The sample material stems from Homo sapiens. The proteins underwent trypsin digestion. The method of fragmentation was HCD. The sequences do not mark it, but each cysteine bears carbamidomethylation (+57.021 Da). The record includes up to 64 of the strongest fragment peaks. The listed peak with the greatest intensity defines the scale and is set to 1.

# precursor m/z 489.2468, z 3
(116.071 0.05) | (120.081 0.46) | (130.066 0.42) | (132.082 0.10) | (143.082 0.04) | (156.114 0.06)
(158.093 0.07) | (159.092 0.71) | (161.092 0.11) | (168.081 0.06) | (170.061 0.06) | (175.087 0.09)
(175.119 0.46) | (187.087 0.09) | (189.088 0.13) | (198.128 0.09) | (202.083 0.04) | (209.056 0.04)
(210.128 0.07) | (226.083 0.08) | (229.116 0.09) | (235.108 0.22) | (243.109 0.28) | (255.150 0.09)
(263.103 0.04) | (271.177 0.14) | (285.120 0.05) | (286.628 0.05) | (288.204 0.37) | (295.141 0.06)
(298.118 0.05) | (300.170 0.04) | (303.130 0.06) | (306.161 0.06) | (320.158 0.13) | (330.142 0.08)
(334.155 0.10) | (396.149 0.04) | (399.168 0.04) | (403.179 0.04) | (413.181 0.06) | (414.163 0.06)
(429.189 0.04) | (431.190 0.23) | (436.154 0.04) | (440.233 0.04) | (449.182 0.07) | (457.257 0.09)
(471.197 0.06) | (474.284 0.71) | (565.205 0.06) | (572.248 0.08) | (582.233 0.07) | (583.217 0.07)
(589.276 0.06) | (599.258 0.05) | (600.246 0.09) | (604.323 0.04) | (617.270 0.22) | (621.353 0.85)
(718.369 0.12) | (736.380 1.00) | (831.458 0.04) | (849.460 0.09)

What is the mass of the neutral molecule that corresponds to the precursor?
1464.719 Da, found by subtracting 1.00728 from the m/z and multiplying the difference by 3.

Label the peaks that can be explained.
175.12 y1; 288.20 y2; 474.28 y3; 621.35 y4; 736.38 y5; 849.46 y6; 189.09 b2; 303.13 b3; 431.19 b4; 617.27 b5; 158.09 y1-NH3; 271.18 y2-NH3; 457.26 y3-NH3; 604.32 y4-NH3; 718.37 y5-H2O; 831.46 y6-H2O; 285.12 b3-H2O; 413.18 b4-H2O; 414.16 b4-NH3; 599.26 b5-H2O; 600.25 b5-NH3; 161.09 a2; 589.28 a5; 202.08 int. SN; 235.11 int. DF-CO; 243.11 int. NQ; 263.10 int. DF; 300.17 int. WL; 306.16 int. FW-CO; 330.14 int. SNQ; 334.16 int. FW; 429.19 int. NQW; 449.18 int. DFW; 120.08 imm(F); 159.09 imm(W)

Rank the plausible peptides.
TSNQWLDFWLR
Estimated probability: 99%
Other contenders: none

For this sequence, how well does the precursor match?
The computed m/z is 489.2456; the error is therefore +2.4 ppm.